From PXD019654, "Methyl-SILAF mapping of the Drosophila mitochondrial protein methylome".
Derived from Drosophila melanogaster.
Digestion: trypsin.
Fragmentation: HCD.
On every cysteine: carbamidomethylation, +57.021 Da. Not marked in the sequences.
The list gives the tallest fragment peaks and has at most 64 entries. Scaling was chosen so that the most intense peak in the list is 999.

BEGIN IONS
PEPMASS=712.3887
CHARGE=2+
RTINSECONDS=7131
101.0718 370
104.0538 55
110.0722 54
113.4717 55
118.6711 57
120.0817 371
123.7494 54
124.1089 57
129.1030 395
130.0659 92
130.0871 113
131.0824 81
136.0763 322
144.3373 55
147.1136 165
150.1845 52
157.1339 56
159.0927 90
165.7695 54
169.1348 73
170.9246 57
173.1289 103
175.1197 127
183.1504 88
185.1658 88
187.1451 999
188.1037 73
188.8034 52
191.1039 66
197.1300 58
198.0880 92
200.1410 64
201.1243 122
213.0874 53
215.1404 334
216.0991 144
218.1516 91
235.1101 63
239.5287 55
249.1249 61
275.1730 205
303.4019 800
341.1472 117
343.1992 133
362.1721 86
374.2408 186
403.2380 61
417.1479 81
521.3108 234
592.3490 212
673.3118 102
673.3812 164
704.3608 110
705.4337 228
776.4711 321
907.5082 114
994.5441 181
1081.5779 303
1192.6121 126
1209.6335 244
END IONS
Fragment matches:
147.1136: y1 +K
218.1516: y2 +A
275.1730: y3 +G
374.2408: y4 +V
521.3108: y5 +F
592.3490: y6 +A
705.4337: y7 +L
776.4711: y8 +A
907.5082: y9 +M
994.5441: y10 +S
1081.5779: y11 +S
1209.6335: y12 +Q
215.1404: b2 +TI
343.1992: b3 +Q
129.1030: y1-H2O
130.0871: y1-NH3
200.1410: y2-H2O
201.1243: y2-NH3
1192.6121: y12-NH3
197.1300: b2-H2O
187.1451: a2
188.1037: internal QS-CO
198.0880: internal QS-H2O
216.0991: internal QS
403.2380: internal ALAF
101.0718: immonium Q
104.0538: immonium M
120.0817: immonium F
Candidates, best first:
- TIQSSMALAFVGAK, 0.99
Modified residues: none; Elemental formula: C63H106N16O19S; Monoisotopic mass: 1422.7541 Da; Intensity explained: 64%; Bonds covered: 12 of 13; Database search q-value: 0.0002; Observed mass: 1422.763 Da; Termini: one end was not made by the enzyme; Residues the ladder does not order: T1-I2